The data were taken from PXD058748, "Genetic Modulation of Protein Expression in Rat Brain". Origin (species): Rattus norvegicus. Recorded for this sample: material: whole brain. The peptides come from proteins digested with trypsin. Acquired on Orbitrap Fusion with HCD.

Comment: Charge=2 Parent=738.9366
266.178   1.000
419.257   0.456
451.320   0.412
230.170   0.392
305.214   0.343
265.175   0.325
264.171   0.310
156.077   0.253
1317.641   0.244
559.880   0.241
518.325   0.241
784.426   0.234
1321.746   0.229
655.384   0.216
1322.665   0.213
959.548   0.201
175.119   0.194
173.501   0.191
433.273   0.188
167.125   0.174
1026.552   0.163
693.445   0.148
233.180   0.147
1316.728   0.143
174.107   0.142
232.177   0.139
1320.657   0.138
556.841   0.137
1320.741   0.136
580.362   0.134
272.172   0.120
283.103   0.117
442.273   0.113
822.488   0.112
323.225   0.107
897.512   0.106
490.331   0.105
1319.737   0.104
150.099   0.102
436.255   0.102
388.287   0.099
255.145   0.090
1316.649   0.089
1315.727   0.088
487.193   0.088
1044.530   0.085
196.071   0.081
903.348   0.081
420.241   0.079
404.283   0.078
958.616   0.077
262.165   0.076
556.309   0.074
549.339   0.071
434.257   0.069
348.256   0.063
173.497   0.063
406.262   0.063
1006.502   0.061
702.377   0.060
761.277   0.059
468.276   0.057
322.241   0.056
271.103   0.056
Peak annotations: 451.320: y1 +K(tmtpro), 580.362: y2 +E, 693.445: y3 +L, 822.488: y4 +E, 959.548: y5 +H, 419.257: b1 +(tmtpro)-N, 518.325: b2 +V, 655.384: b3 +H, 784.426: b4 +E, 897.512: b5 +L, 1026.552: b6 +E, 490.331: a2, 305.214: whole tag
Leading candidate: (tmtpro)-NVHELEK(tmtpro), confident, 99%
Modifications: a TMTpro tag on the N-terminus and a TMTpro tag on K7 | Molecular formula: C53[13C]14H111N13[15N]4O19 | Calculated monoisotopic mass: 1475.8593 Da | Error: -0.5 ppm | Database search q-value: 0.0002